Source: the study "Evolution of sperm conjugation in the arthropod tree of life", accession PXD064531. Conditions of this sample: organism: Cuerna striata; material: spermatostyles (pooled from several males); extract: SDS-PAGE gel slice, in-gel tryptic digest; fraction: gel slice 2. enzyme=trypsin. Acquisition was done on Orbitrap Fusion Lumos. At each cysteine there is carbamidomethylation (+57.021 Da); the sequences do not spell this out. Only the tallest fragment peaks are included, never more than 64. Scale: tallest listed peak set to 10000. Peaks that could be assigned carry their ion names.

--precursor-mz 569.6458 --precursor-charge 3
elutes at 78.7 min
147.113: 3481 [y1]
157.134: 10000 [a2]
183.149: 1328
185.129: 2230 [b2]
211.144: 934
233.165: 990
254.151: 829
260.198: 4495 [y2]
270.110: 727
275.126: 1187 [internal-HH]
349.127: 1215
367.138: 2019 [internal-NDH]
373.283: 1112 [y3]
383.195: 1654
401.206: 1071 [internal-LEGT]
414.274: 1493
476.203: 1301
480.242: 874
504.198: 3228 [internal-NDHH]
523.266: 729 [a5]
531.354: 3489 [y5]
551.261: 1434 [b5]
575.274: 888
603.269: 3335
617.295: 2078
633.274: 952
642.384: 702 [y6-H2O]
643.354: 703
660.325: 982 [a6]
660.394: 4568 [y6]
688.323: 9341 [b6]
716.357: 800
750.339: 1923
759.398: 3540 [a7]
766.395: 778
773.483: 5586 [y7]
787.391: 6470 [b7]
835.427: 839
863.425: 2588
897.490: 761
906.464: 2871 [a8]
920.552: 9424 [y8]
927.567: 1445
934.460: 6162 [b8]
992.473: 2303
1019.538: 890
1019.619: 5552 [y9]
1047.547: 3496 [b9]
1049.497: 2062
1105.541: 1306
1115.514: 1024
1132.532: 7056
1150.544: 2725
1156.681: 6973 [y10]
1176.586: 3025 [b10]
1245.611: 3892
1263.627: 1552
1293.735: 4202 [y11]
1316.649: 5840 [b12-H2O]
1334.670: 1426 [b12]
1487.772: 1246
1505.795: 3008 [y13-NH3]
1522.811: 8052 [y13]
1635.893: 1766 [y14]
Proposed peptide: ALNDHHVFLEGTILK
How sure: toss-up
Other possibilities: ALNDHHVFLEGTLLK - toss-up
These differ only by I and L, which have the same mass.
Observed mass: 1705.916 Da